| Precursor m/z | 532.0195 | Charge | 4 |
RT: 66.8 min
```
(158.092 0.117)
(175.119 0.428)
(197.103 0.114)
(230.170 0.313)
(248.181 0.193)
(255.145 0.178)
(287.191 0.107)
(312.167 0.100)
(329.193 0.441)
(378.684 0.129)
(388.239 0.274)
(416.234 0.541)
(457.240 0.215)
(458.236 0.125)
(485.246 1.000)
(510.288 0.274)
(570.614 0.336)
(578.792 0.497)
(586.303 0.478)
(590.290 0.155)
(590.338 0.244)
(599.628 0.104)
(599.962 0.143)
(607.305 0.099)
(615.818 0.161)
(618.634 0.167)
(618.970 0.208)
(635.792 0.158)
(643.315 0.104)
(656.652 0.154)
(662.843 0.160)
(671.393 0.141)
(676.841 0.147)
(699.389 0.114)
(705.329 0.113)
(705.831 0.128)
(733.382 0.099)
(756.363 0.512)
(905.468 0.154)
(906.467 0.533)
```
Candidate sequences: {"[TMT6plex]-GEP[Oxidation]GIRGEDGRP[Oxidation]GQEGPR": "70%"}
Explained peaks: y_1-17 at 158.092 | y_1 at 175.119 | tag ion at 230.170 | y_2-17 at 255.145 | b_1 at 287.191 | y_3-17 at 312.167 | y_3 at 329.193 | y_7^2 at 378.684 | a_2 at 388.239 | b_2 at 416.234 | b_11^3 at 457.240 | y_4 at 458.236 | y_9^2 at 485.246 | y_16^3 at 570.614 | b_9^2 at 578.792 | b_4 at 586.303 | b_15^3 at 599.628 | b_15^3 iso1 at 599.962 | b_10^2 at 607.305 | b_16^3 at 618.634 | b_16^3 iso1 at 618.970 | y_12^2 at 635.792 | y_6 at 643.315 | a_5 at 671.393 | b_11-17^2 at 676.841 | b_5 at 699.389 | y_13-17^2 at 705.329 | y_13-17^2 iso1 at 705.831 | y_7 at 756.363

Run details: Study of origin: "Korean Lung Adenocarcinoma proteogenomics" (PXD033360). The sample was sourced from Homo sapiens. The proteins were cleaved with trypsin. Mass spectrometer Q Exactive, fragmentation HCD.